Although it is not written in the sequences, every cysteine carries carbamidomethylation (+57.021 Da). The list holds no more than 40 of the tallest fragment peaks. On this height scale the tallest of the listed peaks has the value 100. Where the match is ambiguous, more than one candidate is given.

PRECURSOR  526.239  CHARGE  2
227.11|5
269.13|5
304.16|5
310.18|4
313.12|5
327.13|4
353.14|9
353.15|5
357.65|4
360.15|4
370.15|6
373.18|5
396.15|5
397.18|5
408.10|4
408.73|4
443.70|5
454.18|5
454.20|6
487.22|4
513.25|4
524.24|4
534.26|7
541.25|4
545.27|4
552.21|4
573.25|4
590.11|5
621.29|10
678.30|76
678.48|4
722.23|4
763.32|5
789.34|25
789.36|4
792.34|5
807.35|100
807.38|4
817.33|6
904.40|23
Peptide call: FPEGSTEER [very strong, 99%]
Modified residues: none | Chemical formula: C44H66N12O18 | Theoretical neutral mass: 1050.4618 Da | Cleavages seen: 6 of 8 | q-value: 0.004 | Protein match: protein-glutamine gamma-glutamyltransferase (f13a1b, A0A8D0D3Z2) | Stretches of unproven order: T6-E7, E8-R9
What each peak is: y2 at 304.16, y8-H2O²⁺ at 443.70, y4 at 534.26, y5 at 621.29, y6 at 678.30, y7-H2O at 789.34, y7 at 807.35, y8 at 904.40

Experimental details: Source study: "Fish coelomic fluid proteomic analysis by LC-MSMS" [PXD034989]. Protein cleavage by trypsin. The mass spectrometer used for acquisition was timsTOF Pro.